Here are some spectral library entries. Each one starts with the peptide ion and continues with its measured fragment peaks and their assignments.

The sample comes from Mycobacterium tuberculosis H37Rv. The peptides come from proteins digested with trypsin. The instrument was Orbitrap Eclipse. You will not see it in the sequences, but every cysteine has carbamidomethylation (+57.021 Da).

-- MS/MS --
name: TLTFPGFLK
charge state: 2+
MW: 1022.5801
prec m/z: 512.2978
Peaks
m=187.144 h=100 [a2] / m=561.344 h=65 [y5] / m=809.467 h=47 [y7] / m=120.081 h=32 [F immonium] / m=129.102 h=31 [y1-H2O] /
m=704.390 h=22 / m=215.140 h=18 [b2] / m=591.305 h=18 / m=302.151 h=17 [internal FPG] / m=248.161 h=16 /
m=817.471 h=16 / m=175.119 h=15 / m=708.414 h=14 [y6] / m=720.359 h=14 / m=476.275 h=12 /
m=171.077 h=12 / m=930.560 h=12 / m=415.236 h=11 [internal PGFL] / m=189.087 h=11 / m=183.150 h=11 /
m=504.279 h=10 / m=359.196 h=10 / m=133.065 h=9 / m=147.113 h=9 [y1] / m=702.352 h=9 /
m=110.071 h=9 / m=226.119 h=9 / m=579.294 h=9 / m=217.082 h=9 / m=129.065 h=8 /
m=143.118 h=8 / m=221.129 h=7 / m=181.664 h=7 / m=387.242 h=7 / m=833.448 h=7 /
m=244.131 h=7 / m=235.109 h=7 / m=377.206 h=6 / m=155.082 h=5 / m=680.360 h=5 /
m=598.416 h=5 / m=199.180 h=5 / m=601.304 h=5 / m=230.150 h=5 / m=130.086 h=5 [y1-NH3] /
m=229.119 h=5 / m=298.179 h=5 [b3-H2O] / m=187.108 h=5 / m=812.513 h=5 / m=159.092 h=5 /
m=679.362 h=5 / m=372.066 h=5 / m=619.310 h=5 / m=507.268 h=4 / m=819.452 h=4 /
m=607.281 h=4 / m=373.186 h=4 / m=486.271 h=4 / m=169.097 h=4 / m=540.271 h=4 /
m=158.092 h=4 / m=391.199 h=4 / m=274.156 h=4 / m=145.098 h=4
Assignment confidence: 99%

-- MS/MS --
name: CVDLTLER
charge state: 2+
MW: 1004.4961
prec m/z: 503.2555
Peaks
m=746.405 h=100 [y6] / m=232.112 h=80 [a2] / m=281.052 h=47 / m=299.062 h=39 / m=907.469 h=35 /
m=133.086 h=33 / m=792.443 h=29 / m=631.377 h=27 [y5] / m=518.293 h=27 [y4] / m=415.038 h=26 /
m=175.119 h=22 [y1] / m=149.045 h=20 / m=173.128 h=19 / m=344.977 h=16 / m=353.229 h=16 /
m=742.423 h=15 / m=215.085 h=14 / m=592.365 h=13 / m=375.133 h=13 [b3] / m=806.419 h=13 /
m=213.087 h=12 / m=133.043 h=11 [a1] / m=211.169 h=10 / m=244.165 h=10 / m=432.326 h=10 /
m=185.092 h=9 / m=260.107 h=9 [b2] / m=493.296 h=9 / m=721.407 h=9 / m=284.124 h=9 /
m=410.787 h=9 / m=141.102 h=9 / m=221.084 h=8 / m=359.031 h=8 / m=845.473 h=8 [y7] /
m=821.383 h=8 / m=417.247 h=8 [y3] / m=120.081 h=8 / m=285.079 h=7 / m=492.291 h=7 /
m=906.461 h=7 / m=791.434 h=7 / m=201.124 h=7 / m=630.367 h=6 / m=157.134 h=6 /
m=591.362 h=6 / m=341.020 h=6 / m=606.305 h=6 / m=757.384 h=6 / m=177.112 h=6 /
m=129.102 h=6 / m=232.138 h=5 / m=610.373 h=5 / m=181.666 h=5 / m=187.090 h=5 /
m=226.119 h=5 / m=158.092 h=5 [y1-NH3] / m=380.260 h=5 / m=728.394 h=5 [y6-H2O] / m=419.794 h=5 /
m=167.056 h=5 / m=159.077 h=5 / m=303.088 h=5 / m=185.129 h=5
Assignment confidence: 99%

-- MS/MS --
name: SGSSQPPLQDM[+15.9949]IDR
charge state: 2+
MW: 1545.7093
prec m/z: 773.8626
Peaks
m=1100.540 h=100 [y9] / m=550.775 h=87 [y9 2+] / m=1036.541 h=61 [y9-CH4SO] / m=313.187 h=32 / m=518.775 h=27 [y9-CH4SO 2+] /
m=120.081 h=26 / m=1003.485 h=20 [y8] / m=200.103 h=19 / m=330.191 h=18 / m=148.060 h=15 /
m=429.173 h=15 [b5-H2O] / m=219.097 h=14 / m=939.488 h=12 [y8-CH4SO] / m=191.117 h=11 / m=926.430 h=9 /
m=232.092 h=9 [b3] / m=216.098 h=9 [internal SQ] / m=447.184 h=9 [b5] / m=301.114 h=9 [b4-H2O] / m=287.057 h=9 /
m=175.118 h=8 [y1] / m=665.292 h=8 [y5] / m=411.161 h=8 / m=237.123 h=8 / m=336.151 h=8 /
m=1081.477 h=7 / m=318.138 h=7 / m=793.347 h=6 [y6] / m=265.118 h=6 / m=1063.473 h=6 /
m=181.658 h=6 / m=219.116 h=6 / m=394.138 h=6 / m=412.146 h=5 / m=426.274 h=5 /
m=502.246 h=5 [y8 2+] / m=283.103 h=5 / m=366.166 h=5 / m=550.269 h=5 [y4] / m=935.419 h=5 /
m=214.082 h=4 [b3-H2O] / m=145.060 h=4 [b2] / m=198.087 h=4 [internal SQ-H2O] / m=122.280 h=4 / m=1083.517 h=4 [y9-NH3] /
m=1211.589 h=4 / m=499.173 h=4 / m=486.264 h=4 [y4-CH4SO] / m=1179.547 h=4 / m=756.400 h=4 /
m=659.378 h=4 / m=511.253 h=4 / m=1082.512 h=4 / m=513.297 h=4 / m=470.252 h=4 /
m=217.080 h=4 / m=1062.467 h=4 / m=605.803 h=3 [y10-H2O 2+] / m=1080.477 h=3 / m=133.064 h=3 /
m=285.121 h=3 / m=916.413 h=3 / m=129.065 h=3 / m=183.077 h=3
Assignment confidence: 99%